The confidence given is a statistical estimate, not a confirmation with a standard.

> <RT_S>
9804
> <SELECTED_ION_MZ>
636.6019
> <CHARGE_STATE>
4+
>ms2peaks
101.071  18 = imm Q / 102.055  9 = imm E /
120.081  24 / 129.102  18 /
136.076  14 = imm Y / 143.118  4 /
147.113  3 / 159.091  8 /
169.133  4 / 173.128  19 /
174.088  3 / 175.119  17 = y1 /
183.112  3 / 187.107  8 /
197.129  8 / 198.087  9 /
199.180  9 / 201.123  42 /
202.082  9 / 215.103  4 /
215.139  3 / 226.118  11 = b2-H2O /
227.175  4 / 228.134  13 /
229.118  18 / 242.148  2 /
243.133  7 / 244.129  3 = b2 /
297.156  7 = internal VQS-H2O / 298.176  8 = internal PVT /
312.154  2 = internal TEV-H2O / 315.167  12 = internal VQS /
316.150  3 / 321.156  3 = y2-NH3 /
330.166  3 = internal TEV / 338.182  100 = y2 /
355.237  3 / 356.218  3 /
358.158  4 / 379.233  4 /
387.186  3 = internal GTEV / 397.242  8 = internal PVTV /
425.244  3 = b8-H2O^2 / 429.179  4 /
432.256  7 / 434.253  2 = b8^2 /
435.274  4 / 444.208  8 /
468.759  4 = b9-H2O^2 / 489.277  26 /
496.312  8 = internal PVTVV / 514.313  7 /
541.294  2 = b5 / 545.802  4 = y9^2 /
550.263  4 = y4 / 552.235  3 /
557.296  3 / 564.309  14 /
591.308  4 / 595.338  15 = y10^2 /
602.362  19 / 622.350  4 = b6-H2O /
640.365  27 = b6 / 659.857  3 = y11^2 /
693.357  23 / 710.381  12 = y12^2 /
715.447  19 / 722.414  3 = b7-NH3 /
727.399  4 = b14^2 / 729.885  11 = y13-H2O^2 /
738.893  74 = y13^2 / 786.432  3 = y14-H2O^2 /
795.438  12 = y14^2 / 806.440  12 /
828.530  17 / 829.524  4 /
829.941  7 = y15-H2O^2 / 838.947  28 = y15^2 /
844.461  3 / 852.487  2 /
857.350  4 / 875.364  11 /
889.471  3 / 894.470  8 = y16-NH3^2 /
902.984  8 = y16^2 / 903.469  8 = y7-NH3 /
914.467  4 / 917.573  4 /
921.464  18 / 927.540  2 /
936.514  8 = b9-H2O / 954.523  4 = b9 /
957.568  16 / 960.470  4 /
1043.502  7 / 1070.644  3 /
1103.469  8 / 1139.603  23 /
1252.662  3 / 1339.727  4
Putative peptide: DKPVTVVQSIGTEVIGTLRPDYR (near certain, 99%)
PTMs: none
Molecular formula: C112H187N31O36
Precursor mass error: +1.2 ppm
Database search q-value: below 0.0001
Protein match: Hepatic and glial cell adhesion molecule (HEPACAM, Q14CZ8)
Position in protein: 74-96
Taxon: Homo sapiens
Neutral mass: 2542.378 Da
Order not fixed by the main ion series: D1-K2, P3-T5, I15-R19, P20-D21

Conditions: Source organism: Homo sapiens. Experimental condition: material: tumor tissue; clinical group: adamantinomatous craniopharyngioma. The peptides result from digestion with trypsin. Run on Q Exactive Plus, fragmented with HCD.